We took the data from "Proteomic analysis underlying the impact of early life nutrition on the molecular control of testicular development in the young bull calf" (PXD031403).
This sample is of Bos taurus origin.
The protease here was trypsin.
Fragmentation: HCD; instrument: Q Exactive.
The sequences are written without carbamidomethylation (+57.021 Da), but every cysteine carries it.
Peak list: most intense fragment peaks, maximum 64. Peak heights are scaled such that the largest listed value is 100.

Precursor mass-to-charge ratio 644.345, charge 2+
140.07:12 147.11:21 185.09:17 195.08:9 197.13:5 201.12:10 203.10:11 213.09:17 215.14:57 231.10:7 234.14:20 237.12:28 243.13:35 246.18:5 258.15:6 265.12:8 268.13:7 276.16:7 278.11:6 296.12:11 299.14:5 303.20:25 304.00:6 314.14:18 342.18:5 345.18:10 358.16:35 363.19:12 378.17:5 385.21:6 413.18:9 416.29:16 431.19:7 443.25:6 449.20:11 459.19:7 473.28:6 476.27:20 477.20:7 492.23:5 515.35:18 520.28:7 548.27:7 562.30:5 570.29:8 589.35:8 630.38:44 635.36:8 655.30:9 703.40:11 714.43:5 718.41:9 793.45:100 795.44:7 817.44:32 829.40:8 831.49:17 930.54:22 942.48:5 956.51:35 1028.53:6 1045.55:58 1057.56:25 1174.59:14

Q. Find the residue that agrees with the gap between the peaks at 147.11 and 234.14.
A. Between the peaks lies a gap of 87.03, matching serine (S), for which the residue mass is 87.03.

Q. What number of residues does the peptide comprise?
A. The peptide has 11 residues.

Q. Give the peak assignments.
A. 147.11: y1, 215.14: a2, 234.14: y2, 243.13: b2, 342.18: internal INN, 345.18: y3-H2O, 358.16: b3, 363.19: y3, 443.25: internal ILES, 476.27: y4, 589.35: y5, 703.40: y6, 817.44: y7, 1028.53: y9-NH3, 1045.55: y9, 1174.59: y10

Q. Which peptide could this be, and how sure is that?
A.
1. LEDINNILESK - 99%

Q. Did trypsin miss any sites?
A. Count: 0.

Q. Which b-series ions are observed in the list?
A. b2 and b3.

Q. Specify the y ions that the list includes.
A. y1, y2, y3, y4, y5, y6, y7, y9 and y10.